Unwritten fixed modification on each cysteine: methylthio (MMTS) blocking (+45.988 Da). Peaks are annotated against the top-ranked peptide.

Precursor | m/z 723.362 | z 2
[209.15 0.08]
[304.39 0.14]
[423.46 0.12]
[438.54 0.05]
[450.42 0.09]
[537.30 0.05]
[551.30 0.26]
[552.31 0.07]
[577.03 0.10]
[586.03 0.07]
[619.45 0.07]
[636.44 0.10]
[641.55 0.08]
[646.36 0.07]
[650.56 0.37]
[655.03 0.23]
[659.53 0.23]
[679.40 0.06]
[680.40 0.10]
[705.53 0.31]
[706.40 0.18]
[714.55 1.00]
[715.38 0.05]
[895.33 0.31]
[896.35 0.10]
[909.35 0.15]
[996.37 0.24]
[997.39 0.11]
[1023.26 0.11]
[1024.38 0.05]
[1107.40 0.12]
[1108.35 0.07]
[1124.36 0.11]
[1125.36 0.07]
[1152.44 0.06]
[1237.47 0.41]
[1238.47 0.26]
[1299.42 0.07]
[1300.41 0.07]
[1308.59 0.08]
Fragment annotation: y4 = 551.30, y7 = 909.35, y8 = 996.37, y9 = 1124.36, y10 = 1237.47, y10++ = 619.45, y11 = 1308.59, y11++ = 655.03, b2 = 209.15, b4 = 450.42, b5 = 537.30, b8 = 895.33, b9 = 1023.26, b11 = 1299.42, b11++ = 650.56, y9-NH3 = 1107.40, b10-H2O = 1152.44, precursor-H2O++ = 714.55, y4 isotope = 552.31, b8 isotope = 896.35, y8 isotope = 997.39, b9 isotope = 1024.38, y9-NH3 isotope = 1108.35, y9 isotope = 1125.36, y10 isotope = 1238.47, b11 isotope = 1300.41
Shortlist:
1. HALQSWGDKFEK, probability 99%
Formula: C66H96N18O19
Share of listed intensity explained: 73%
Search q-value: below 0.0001
Neutral mass: 1444.709 Da

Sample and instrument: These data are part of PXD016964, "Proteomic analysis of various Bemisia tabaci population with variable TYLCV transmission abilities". Derived from Bemisia tabaci. Sample conditions: material: whole adult insects; medium: cotton seedlings. Cleaved with trypsin. The peptides were measured on LTQ Orbitrap Velos. Fragment tolerance: 0.5 m/z.